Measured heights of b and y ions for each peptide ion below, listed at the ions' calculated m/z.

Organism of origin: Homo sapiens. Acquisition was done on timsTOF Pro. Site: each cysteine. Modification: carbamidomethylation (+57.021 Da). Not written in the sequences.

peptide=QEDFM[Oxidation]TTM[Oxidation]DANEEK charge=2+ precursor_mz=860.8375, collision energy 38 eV
#1 (276.155 | 233) = y(2)
#2 (373.135 | 333) = b(3)
#3 (405.198 | 999) = y(3)
#4 (519.241 | 855) = y(4)
#5 (520.204 | 810) = b(4)
#6 (590.278 | 488) = y(5)
#7 (667.239 | 122) = b(5)
#8 (705.305 | 278) = y(6)
#9 (768.287 | 333) = b(6)
#10 (852.340 | 411) = y(7)
#11 (953.388 | 278) = y(8)
#12 (1054.436 | 311) = y(9)
#13 (1201.471 | 555) = y(10)
#14 (1202.434 | 611) = b(10)
#15 (1348.540 | 122) = y(11)

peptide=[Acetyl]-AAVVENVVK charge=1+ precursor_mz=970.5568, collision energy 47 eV
#1 (246.181 | 538) = y(2)
#2 (284.160 | 649) = b(3)
#3 (345.250 | 367) = y(3)
#4 (383.229 | 862) = b(4)
#5 (459.293 | 751) = y(4)
#6 (512.271 | 102) = b(5)
#7 (588.335 | 658) = y(5)
#8 (626.314 | 666) = b(6)
#9 (687.404 | 999) = y(6)
#10 (725.383 | 777) = b(7)
#11 (824.451 | 359) = b(8)
#12 (857.509 | 196) = y(8)

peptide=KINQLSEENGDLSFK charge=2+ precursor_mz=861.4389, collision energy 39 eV
#1 (294.181 | 625) = y(2)
#2 (356.229 | 552) = b(3)
#3 (381.213 | 999) = y(3)
#4 (484.288 | 268) = b(4)
#5 (494.297 | 341) = y(4)
#6 (597.372 | 869) = b(5)
#7 (609.324 | 357) = y(5)
#8 (666.346 | 325) = y(6)
#9 (684.404 | 235) = b(6)
#10 (780.389 | 634) = y(7)
#11 (813.446 | 97) = b(7)
#12 (909.431 | 284) = y(8)
#13 (942.489 | 682) = b(8)
#14 (1038.474 | 81) = y(9)
#15 (1056.532 | 366) = b(9)
#16 (1113.553 | 268) = b(10)
#17 (1125.506 | 674) = y(10)
#18 (1228.580 | 81) = b(11)
#19 (1238.590 | 162) = y(11)
#20 (1480.691 | 162) = y(13)
#21 (1575.765 | 195) = b(14)

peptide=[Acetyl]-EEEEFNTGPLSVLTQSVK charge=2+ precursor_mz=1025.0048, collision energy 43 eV
#1 (301.103 | 377) = b(2)
#2 (333.213 | 364) = y(3)
#3 (430.146 | 377) = b(3)
#4 (461.272 | 484) = y(4)
#5 (559.188 | 999) = b(4)
#6 (562.320 | 383) = y(5)
#7 (675.404 | 396) = y(6)
#8 (706.257 | 327) = b(5)
#9 (774.472 | 578) = y(7)
#10 (820.300 | 170) = b(6)
#11 (861.504 | 415) = y(8)
#12 (921.347 | 251) = b(7)
#13 (974.588 | 283) = y(9)
#14 (1071.641 | 145) = y(10)
#15 (1128.662 | 672) = y(11)
#16 (1188.505 | 138) = b(10)
#17 (1229.710 | 138) = y(12)
#18 (1343.753 | 383) = y(13)
#19 (1490.821 | 327) = y(14)

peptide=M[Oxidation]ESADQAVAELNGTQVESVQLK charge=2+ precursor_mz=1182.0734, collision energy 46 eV
#1 (364.117 | 646) = b(3)
#2 (388.255 | 635) = y(3)
#3 (487.324 | 635) = y(4)
#4 (550.181 | 529) = b(5)
#5 (574.356 | 999) = y(5)
#6 (678.240 | 411) = b(6)
#7 (703.398 | 529) = y(6)
#8 (749.277 | 435) = b(7)
#9 (802.467 | 129) = y(7)
#10 (848.345 | 564) = b(8)
#11 (919.383 | 494) = b(9)
#12 (930.525 | 764) = y(8)
#13 (1031.573 | 494) = y(9)
#14 (1048.425 | 247) = b(10)
#15 (1161.509 | 129) = b(11)
#16 (1202.638 | 881) = y(11)
#17 (1660.748 | 458) = b(16)